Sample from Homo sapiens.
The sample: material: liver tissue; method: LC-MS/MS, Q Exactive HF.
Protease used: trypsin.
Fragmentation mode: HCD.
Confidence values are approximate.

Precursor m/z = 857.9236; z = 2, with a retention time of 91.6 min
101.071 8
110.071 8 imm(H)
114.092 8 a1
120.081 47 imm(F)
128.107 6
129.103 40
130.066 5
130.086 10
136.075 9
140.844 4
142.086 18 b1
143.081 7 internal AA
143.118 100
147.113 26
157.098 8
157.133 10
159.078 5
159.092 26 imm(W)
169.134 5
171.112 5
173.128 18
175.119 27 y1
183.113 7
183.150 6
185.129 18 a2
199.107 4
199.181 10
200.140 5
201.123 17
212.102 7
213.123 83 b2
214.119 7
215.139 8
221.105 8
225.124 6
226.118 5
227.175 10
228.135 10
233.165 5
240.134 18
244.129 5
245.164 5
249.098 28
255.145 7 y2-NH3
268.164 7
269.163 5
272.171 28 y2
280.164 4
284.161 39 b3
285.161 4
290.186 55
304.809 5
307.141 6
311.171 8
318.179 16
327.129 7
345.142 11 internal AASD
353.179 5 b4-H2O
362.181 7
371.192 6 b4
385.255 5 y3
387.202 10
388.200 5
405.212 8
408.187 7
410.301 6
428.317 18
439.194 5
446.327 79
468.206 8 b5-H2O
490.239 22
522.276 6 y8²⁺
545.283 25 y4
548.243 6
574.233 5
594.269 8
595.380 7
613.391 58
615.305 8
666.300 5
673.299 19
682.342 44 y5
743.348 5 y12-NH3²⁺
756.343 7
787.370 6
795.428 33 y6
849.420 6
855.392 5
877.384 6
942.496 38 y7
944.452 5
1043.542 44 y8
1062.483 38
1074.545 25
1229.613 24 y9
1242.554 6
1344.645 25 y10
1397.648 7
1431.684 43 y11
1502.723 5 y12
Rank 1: (ac)-VAASDWTFLHC(cam)LPR - firm
Elemental formula: C78H115N21O21S; Monoisotopic mass: 1713.8297 Da; Precursor error: +1.7 ppm; Intensity explained: 41%; Cleavages seen: 13 of 13; Taxon: Homo sapiens